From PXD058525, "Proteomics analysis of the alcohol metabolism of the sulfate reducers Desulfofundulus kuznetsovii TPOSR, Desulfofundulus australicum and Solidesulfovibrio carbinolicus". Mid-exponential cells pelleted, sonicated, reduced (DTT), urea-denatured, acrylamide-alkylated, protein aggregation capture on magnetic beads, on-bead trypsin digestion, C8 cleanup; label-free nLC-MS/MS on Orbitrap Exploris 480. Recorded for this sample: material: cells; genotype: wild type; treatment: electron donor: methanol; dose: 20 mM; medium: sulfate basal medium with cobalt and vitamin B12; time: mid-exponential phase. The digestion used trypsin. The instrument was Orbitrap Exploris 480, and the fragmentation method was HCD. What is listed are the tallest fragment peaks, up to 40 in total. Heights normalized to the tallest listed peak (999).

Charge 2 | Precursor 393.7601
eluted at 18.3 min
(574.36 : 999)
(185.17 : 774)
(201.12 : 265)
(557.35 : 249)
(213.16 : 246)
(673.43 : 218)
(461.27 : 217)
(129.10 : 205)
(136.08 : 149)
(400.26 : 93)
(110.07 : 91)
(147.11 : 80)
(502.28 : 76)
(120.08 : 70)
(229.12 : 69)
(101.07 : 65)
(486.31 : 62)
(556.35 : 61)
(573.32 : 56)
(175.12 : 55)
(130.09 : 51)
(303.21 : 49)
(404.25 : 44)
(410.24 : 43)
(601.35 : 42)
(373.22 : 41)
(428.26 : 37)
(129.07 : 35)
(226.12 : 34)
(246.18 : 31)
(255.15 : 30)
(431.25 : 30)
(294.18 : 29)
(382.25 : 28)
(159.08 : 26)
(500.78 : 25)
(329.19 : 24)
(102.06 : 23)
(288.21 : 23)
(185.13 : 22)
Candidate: LVLGTGVK, 99%
Chemical formula: C36H67N9O10
Precursor mass error: +5.8 ppm
Explained intensity: 63%
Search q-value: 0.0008
From protein: ABC transporter ATP-binding protein (C3Y92_13575, A0A4P6HLX5)
Location: 384-391
Neutral mass: 785.506 Da
Explained peaks: y1-H2O 129.10 | y1-NH3 130.09 | y1 147.11 | int(GT) 159.08 | a2 185.17 | b2 213.16 | y2 246.18 | y3 303.21 | int(LGTG) 329.19 | y4 404.25 | y5 461.27 | y6-H2O 556.35 | y6 574.36 | y7 673.43